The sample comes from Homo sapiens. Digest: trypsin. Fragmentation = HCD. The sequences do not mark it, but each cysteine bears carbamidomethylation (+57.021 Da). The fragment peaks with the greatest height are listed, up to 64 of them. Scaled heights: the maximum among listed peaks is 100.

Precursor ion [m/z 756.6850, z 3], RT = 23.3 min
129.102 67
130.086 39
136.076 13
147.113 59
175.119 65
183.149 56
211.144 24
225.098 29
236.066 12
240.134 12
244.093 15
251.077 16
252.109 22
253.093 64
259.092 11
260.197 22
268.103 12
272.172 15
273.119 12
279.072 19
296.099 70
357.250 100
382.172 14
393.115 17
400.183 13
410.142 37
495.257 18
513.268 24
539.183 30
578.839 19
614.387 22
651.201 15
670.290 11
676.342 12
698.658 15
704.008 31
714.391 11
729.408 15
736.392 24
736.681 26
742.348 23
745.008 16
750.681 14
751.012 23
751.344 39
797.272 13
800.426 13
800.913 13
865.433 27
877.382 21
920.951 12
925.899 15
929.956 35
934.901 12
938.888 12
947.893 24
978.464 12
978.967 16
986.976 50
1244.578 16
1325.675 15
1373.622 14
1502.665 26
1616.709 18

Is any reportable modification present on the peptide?
Affirmative: carbamylation on the N-terminus.

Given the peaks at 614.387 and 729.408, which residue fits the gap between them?
The spacing of 115.021 matches aspartate (D), whose residue mass is 115.027.

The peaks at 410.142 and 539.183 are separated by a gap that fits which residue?
Gap of 129.041 observed, consistent with residue mass 129.043 for glutamate (E).

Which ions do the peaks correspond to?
{"147.113": "y1", "260.197": "y2", "357.250": "y3", "614.387": "y5", "729.408": "y6", "578.839": "y10^2+", "736.392": "y13^2+", "800.913": "y14^2+", "865.433": "y15^2+", "929.956": "y16^2+", "986.976": "y17^2+", "704.008": "y18^3+", "296.099": "b2", "410.142": "b3", "539.183": "b4", "797.272": "b6", "129.102": "y1-H2O", "130.086": "y1-NH3", "920.951": "y16-H2O^2+", "978.464": "y17-NH3^2+", "393.115": "b3-NH3", "651.201": "b5-NH3", "947.893": "b16-NH3^2+", "268.103": "a2", "750.681": "precursor-H2O^3+", "751.012": "precursor-NH3^3+", "183.149": "int(PI-CO)", "211.144": "int(PI)", "244.093": "int(NE)", "252.109": "int(HN)", "259.092": "int(EE)", "751.344": "precursor-NH3^3+ M+1", "978.967": "y17-NH3^2+ M+1"}

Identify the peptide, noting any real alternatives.
[Carbamyl]-DHNEEEGEETGLRDEKPIK - 99%